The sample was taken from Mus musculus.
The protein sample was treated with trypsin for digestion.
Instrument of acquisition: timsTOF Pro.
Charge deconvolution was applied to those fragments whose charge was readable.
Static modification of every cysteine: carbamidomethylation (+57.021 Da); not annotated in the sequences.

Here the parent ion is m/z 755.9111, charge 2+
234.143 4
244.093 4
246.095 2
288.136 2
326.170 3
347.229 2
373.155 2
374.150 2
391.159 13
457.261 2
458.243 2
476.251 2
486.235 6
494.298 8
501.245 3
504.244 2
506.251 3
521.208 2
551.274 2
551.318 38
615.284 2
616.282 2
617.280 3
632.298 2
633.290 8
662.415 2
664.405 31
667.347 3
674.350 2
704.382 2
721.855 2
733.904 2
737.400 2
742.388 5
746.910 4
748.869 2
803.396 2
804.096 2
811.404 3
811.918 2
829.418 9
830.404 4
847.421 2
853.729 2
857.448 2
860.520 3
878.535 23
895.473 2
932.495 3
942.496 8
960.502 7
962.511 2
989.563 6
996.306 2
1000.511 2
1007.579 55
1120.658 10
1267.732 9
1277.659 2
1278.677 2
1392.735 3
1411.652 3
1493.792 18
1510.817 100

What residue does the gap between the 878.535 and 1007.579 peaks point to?
The gap amounts to 129.044; the matching residue is glutamate (E) at residue mass 129.043.

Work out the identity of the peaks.
- y2, 234.143
- y3, 347.229
- y4, 494.298
- y5, 551.318
- y6, 664.405
- y7, 878.535
- y8, 1007.579
- y9, 1120.658
- y10, 1267.732
- b2, 244.093
- b3, 391.159
- b4, 504.244
- b5, 633.290
- b6, 847.421
- b7, 960.502
- y7-H2O, 860.520
- y8-H2O, 989.563
- b3-H2O, 373.155
- b4-H2O, 486.235
- b5-H2O, 615.284
- b6-H2O, 829.418
- b6-NH3, 830.404
- b7-H2O, 942.496
- b8-NH3, 1000.511
- b11-NH3++, 674.350
- a4, 476.251
- parent-H2O++, 746.910
- parent, 1510.817

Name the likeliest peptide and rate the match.
1. ENFIEK(hib)LGFISK (strong, 90%)